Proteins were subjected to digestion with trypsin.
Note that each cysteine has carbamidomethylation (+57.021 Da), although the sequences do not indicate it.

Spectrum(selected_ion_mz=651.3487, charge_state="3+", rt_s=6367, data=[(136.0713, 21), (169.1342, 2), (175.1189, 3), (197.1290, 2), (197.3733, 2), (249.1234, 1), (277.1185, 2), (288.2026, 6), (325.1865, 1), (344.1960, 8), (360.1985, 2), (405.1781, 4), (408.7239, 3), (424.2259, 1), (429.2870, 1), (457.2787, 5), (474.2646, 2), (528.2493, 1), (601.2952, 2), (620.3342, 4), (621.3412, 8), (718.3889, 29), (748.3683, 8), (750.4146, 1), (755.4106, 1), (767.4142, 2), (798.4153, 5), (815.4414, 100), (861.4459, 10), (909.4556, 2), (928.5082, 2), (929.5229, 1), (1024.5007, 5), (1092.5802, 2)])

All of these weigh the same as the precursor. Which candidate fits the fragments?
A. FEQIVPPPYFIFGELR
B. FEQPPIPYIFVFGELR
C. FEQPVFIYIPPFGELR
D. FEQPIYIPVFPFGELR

C fits best. Tally of matched b and y ions: 6 for A, 6 for B, 13 for C and 7 for D.

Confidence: 99%
Peaks accounted for: {"y1": 175.12, "y2": 288.20, "y4": 474.26, "y5": 621.34, "y6": 718.39, "y7": 815.44, "y8": 928.51, "b2": 277.12, "b3": 405.18, "b5": 601.30, "b6": 748.37, "b7": 861.45, "b8": 1024.50, "y7-NH3": 798.42, "a2": 249.12, "int(PV-CO)": 169.13, "int(PV)": 197.13, "int(QPV)": 325.19, "int(PVF)": 344.20, "int(FIY)": 424.23, "int(PVFI)": 457.28}